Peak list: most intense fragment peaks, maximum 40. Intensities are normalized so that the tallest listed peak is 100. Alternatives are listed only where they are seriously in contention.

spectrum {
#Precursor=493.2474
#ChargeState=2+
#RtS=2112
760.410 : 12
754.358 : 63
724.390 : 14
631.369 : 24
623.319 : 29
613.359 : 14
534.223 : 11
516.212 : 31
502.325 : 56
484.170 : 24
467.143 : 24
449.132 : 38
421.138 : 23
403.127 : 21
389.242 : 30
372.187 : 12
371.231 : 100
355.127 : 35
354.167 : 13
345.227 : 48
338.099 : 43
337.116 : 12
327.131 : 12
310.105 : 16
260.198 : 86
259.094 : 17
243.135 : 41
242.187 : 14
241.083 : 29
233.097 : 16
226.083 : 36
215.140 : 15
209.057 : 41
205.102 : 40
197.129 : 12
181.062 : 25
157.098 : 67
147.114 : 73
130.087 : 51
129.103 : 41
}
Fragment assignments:
147.114 → y1
260.198 → y2
389.242 → y3
502.325 → y4
631.369 → y5
760.410 → y6
226.083 → b2
355.127 → b3
484.170 → b4
129.103 → y1-H2O
130.087 → y1-NH3
242.187 → y2-H2O
371.231 → y3-H2O
613.359 → y5-H2O
209.057 → b2-NH3
337.116 → b3-H2O
338.099 → b3-NH3
467.143 → b4-NH3
327.131 → a3
215.140 → internal EL-CO
241.083 → internal EE-H2O
243.135 → internal EL
259.094 → internal EE
Candidate sequences:
#1 (-17.03)-QNEELEIK, 99%
Modifications: cyclisation to pyroglutamate on the N-terminus | Molecular formula: C42H68N10O17 | Precursor error: +3.9 ppm | Share of listed intensity explained: 64% | Backbone bonds with an ion: 6 of 7 | Source protein: RalA-binding protein 1 (RALBP1, Q15311) | Protein positions: 562-569 | Protein's organism: Homo sapiens | Precursor neutral mass: 984.480 Da | Order taken from the database: Q1-N2

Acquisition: The origin of the sample is Homo sapiens. The proteins had been digested by trypsin. The fragments were produced by HCD.